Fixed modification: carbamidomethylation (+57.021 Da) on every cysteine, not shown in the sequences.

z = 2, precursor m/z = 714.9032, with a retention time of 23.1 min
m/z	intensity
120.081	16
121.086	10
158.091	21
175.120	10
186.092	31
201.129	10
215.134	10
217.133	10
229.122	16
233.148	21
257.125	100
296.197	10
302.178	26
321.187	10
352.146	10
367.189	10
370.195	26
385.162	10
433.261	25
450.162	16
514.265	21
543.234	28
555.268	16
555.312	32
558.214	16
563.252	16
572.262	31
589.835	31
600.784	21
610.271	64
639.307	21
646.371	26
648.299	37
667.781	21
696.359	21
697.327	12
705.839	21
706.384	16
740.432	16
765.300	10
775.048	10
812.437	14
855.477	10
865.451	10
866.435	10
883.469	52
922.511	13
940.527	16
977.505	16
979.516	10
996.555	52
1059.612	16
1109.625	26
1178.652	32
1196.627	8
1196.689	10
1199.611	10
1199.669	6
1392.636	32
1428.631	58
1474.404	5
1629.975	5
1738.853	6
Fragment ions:
158.091 → a2
233.148 → y2
257.125 → b3
433.261 → y4
706.384 → precursor-NH3(2+)
812.437 → b10
855.477 → a11
865.451 → b11-H2O
866.435 → b11-NH3
883.469 → b11
979.516 → b12-NH3
996.555 → b12
1059.612 → y12
1109.625 → b13
1178.652 → b14-H2O
Hits:
1. NAAIGGAVTGAILSLT [85%]
Molecular formula: C62H109N17O21 | Monoisotopic mass: 1427.7984 Da | Bonds covered: 7 of 15 | Cleavage: one end was not made by the enzyme | Residues whose order the peaks leave open: N1-A3, G5-G10, L15-T16

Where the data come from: Conditions of this sample: organism: Physcomitrella patens. The peptides come from proteins digested with trypsin. Run on TripleTOF 5600.